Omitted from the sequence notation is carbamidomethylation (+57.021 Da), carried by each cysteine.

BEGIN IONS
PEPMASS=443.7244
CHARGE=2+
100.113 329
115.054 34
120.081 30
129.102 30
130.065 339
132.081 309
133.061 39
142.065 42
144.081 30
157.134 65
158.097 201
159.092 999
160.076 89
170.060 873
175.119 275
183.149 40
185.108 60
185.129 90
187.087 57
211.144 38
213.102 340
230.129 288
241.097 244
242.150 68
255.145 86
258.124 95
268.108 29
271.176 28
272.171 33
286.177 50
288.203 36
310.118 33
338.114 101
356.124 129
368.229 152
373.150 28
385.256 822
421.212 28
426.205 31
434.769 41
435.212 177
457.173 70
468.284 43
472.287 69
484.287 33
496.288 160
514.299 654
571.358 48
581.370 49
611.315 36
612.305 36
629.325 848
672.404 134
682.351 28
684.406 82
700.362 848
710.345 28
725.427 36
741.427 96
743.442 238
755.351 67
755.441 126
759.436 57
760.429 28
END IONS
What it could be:
1. WADEPLR - near certain
Mods: none | Formula: C40H59N11O12 | Explained intensity: 53% | Bonds covered: 6 of 6 | Source protein: Scavenger mRNA decapping enzyme C-term binding family protein (C7S16_6264, A0AAW9CLH6) | Location: 109-115
What each peak is:
159.092: Imm-W
175.119: y1+
183.149: internal PL-CO
211.144: internal PL
230.129: a2+
258.124: b2+
271.176: y2-NH3+
288.203: y2+
368.229: y3-NH3+
373.150: b3+
385.256: y3+
435.212: precursor-NH3++
496.288: y4-H2O+
514.299: y4+
611.315: y5-H2O+
612.305: y5-NH3+
629.325: y5+
682.351: y6-H2O+
700.362: y6+

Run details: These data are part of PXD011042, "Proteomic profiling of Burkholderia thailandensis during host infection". Species in the dataset: Homo sapiens and Burkholderia thailandensis. The sample: extract: total lysate (input); fraction: gel band 10. Enzyme used for proteolysis: trypsin. Mass spectrometer: Q Exactive.